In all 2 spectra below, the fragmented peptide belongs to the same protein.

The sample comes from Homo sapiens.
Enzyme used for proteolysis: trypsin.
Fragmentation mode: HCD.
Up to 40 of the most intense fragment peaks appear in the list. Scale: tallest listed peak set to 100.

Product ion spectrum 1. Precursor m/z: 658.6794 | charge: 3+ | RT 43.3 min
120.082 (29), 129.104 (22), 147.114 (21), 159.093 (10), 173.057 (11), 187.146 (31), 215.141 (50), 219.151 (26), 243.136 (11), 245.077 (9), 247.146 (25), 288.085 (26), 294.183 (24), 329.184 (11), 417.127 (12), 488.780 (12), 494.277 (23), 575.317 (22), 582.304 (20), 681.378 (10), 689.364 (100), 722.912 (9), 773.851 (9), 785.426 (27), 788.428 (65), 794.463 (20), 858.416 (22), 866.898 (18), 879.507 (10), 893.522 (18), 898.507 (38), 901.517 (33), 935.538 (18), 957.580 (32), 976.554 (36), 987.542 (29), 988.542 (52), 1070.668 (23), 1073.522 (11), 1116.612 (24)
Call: N(deam)GDEISKLSQLVNSNNLK
Estimated confidence: high
Fragment ions: y1 +K at 147.114; y5 at 575.317; y6 +N at 689.364; y7 +V at 788.428; y8 +L at 901.517; y10 +SQ at 1116.612; y13^2 +SKL at 722.912; b2 +N(deam)G at 173.057; b3 +D at 288.085; b4 +E at 417.127; b8 at 858.416; b10 +SQ at 1073.522; y1-18 at 129.104; internal-LSQ at 329.184

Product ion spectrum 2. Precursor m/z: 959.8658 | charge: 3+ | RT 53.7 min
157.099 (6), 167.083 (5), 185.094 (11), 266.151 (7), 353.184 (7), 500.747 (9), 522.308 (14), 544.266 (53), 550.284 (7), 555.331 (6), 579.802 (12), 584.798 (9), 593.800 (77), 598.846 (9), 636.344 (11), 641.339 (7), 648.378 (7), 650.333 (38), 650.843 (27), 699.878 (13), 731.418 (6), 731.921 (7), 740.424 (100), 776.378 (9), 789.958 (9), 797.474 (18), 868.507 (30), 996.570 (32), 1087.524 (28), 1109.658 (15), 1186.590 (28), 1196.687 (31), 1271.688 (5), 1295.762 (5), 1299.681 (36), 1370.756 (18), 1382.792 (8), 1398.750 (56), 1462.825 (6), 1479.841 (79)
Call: SPSSFNRPVDVLVPSVSLQAFKSFLR
Estimated confidence: high
Fragment ions: y4 at 522.308; y6 +FK at 797.474; y7 +A at 868.507; y8 +Q at 996.570; y9 +L at 1109.658; y9^2 at 555.331; y10 +S at 1196.687; y10^2 at 598.846; y11 +V at 1295.762; y11^2 at 648.378; y12 +S at 1382.792; y13 +P at 1479.841; y13^2 at 740.424; y14^2 +V at 789.958; b2 +SP at 185.094; b7 at 776.378; b10 +PVD at 1087.524; b10^2 at 544.266; b11 +V at 1186.590; b11^2 at 593.800; b12 +L at 1299.681; b13 +V at 1398.750; b13^2 at 699.878; y13-17 at 1462.825; y13-18^2 at 731.418; b2-18 at 167.083; b11-18^2 at 584.798; b12-18^2 at 641.339; a2 at 157.099; a12 at 1271.688; a13 at 1370.756; y13-18^2 M+1 at 731.921

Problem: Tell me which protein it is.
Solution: Carboxypeptidase A4 (CPA4, Q9UI42).

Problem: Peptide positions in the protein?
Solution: NGDEISKLSQLVNSNNLK (33-50), SPSSFNRPVDVLVPSVSLQAFKSFLR (56-81).

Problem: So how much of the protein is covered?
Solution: 44 of 421 residues, which is 10%.